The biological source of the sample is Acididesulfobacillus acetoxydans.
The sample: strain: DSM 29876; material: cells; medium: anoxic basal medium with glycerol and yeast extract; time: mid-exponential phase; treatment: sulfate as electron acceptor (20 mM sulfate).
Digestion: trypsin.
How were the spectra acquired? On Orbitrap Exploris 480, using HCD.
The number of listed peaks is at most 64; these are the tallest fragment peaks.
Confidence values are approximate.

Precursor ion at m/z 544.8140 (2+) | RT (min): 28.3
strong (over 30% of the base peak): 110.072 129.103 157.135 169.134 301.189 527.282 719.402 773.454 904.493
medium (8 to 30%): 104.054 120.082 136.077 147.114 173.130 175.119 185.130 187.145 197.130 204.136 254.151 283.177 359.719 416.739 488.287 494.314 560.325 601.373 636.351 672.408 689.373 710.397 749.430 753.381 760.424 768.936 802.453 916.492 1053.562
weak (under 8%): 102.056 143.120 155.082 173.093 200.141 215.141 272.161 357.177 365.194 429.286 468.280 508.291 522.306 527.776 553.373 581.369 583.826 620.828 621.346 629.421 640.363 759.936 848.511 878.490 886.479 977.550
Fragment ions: 301.189 (y5++), 773.454 (y7+), 157.135 (a2+), 904.493 (y8+), 672.408 (y6+), 185.130 (b2+), 104.054 (M immonium), 175.119 (y1+), 601.373 (y5+), 488.287 (y4+), 886.479 (y8-H2O+), 102.056 (E immonium)
Peptide candidates:
1. ALMTALEIAR: secure, 99%
Modified residues: none | Formula: C47H85N13O14S | Theoretical neutral mass: 1087.6060 Da | Bond coverage: 6 of 9 | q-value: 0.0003 | Neutral mass: 1087.613 Da